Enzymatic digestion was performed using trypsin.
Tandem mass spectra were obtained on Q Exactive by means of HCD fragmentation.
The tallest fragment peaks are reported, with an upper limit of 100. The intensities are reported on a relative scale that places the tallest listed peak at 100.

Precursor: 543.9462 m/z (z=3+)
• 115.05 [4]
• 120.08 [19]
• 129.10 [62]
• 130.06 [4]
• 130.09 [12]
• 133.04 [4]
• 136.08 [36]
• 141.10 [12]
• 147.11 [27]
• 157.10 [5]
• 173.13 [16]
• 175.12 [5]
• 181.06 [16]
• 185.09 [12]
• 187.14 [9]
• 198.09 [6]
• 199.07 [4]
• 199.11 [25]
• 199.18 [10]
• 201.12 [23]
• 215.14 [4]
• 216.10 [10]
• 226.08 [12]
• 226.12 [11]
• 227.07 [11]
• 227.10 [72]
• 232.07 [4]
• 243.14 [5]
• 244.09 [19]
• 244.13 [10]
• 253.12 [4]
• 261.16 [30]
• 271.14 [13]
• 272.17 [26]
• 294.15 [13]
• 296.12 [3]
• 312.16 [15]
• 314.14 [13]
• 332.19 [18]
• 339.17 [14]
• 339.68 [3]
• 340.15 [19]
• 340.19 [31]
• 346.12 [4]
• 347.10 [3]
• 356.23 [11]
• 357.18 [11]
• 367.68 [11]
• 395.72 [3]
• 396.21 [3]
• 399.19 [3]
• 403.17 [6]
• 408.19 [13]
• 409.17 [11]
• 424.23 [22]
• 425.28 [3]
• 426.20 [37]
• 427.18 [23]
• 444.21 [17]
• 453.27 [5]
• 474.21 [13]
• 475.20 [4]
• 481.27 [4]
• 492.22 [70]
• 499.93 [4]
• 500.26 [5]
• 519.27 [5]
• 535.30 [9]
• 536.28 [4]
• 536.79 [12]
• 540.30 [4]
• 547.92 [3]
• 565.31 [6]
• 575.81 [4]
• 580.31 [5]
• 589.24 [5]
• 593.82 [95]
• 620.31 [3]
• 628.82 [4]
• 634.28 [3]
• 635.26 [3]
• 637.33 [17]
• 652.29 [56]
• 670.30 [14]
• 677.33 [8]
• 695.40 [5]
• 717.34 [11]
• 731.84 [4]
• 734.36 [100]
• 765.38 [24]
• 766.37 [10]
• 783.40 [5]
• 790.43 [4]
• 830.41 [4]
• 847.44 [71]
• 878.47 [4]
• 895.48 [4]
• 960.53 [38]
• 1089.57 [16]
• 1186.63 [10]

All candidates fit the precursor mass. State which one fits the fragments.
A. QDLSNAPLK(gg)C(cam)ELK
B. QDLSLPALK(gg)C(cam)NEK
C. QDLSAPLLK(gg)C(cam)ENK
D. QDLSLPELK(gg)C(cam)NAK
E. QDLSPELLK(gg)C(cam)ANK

Answer: E
Matching the b and y ions to the spectrum gives 9 for A, 7 for B, 8 for C, 14 for D and 17 for E.

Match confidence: 0.99
Annotated peaks:
mz,ion
129.10,y1-H2O
130.09,y1-NH3
133.04,Imm-C(cam)
147.11,y1
157.10,SP-CO internal
173.13,LS-CO internal
185.09,SP internal
199.11,PE-CO internal
201.12,LS internal
216.10,a2
226.08,b2-H2O
227.07,b2-NH3
227.10,PE internal
232.07,C(cam)A internal
243.14,y2-H2O
244.09,b2
244.13,y2-NH3
261.16,y2
296.12,SPE-H2O internal
314.14,SPE internal
332.19,y3
339.17,b3-H2O
340.15,b3-NH3
340.19,PEL internal
346.12,C(cam)AN internal
356.23,LK(gg) internal
357.18,b3
367.68,y5²⁺
403.17,K(gg)C(cam) internal
424.23,y6²⁺
426.20,b4-H2O
444.21,b4
453.27,PELL internal
474.21,y4-H2O
475.20,y4-NH3
492.22,y4
536.28,y8-H2O²⁺
593.82,y9²⁺
628.82,y10-NH3²⁺
637.33,y10²⁺
652.29,b6-H2O
670.30,b6
695.40,PELLK(gg) internal
717.34,y5-NH3
734.36,y5
765.38,b7-H2O
766.37,b7-NH3
830.41,y6-NH3
847.44,y6
878.47,b8-H2O
960.53,y7
1089.57,y8
1186.63,y9